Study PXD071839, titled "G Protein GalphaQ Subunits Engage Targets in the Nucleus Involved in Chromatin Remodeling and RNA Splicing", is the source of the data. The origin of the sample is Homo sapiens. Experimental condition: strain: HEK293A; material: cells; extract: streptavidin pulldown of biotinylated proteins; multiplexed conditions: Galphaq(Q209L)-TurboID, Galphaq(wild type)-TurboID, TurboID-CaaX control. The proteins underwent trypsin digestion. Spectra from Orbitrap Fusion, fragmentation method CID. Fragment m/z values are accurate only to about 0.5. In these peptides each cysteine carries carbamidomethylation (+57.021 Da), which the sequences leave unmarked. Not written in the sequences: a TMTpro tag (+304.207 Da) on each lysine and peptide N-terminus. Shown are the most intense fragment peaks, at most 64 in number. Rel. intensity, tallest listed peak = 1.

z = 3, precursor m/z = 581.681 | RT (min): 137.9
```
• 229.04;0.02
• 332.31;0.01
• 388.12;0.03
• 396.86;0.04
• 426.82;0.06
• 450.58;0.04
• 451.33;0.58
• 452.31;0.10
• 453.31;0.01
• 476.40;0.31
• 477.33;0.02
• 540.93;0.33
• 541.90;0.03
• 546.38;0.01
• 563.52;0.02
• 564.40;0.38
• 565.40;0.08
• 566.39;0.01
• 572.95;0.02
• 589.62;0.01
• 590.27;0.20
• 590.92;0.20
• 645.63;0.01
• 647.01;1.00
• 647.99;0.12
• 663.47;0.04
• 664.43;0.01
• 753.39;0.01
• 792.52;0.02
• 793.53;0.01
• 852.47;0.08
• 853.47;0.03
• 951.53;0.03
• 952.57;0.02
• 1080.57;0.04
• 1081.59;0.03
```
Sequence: FGEDVVEVIK
Confidence in the match: 99%
Other possibilities: none close
Molecular formula: C68[13C]14H133N13[15N]4O23; Share of listed intensity explained: 83%; Bond coverage: 6 of 9; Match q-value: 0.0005; Organism: Homo sapiens; Order not fixed by the main ion series: F1-D4
Annotated peaks: 451.33 [y1] | 564.40 [y2] | 663.47 [y3] | 792.52 [y4] | 396.86 [y4^2] | 753.39 [b4] | 852.47 [b5] | 426.82 [b5^2] | 951.53 [b6] | 476.40 [b6^2] | 1080.57 [b7] | 540.93 [b7^2] | 590.27 [b8^2] | 647.01 [b9^2] | 565.40 [y2+i] | 664.43 [y3+i] | 793.53 [y4+i] | 853.47 [b5+i] | 952.57 [b6+i] | 1081.59 [b7+i]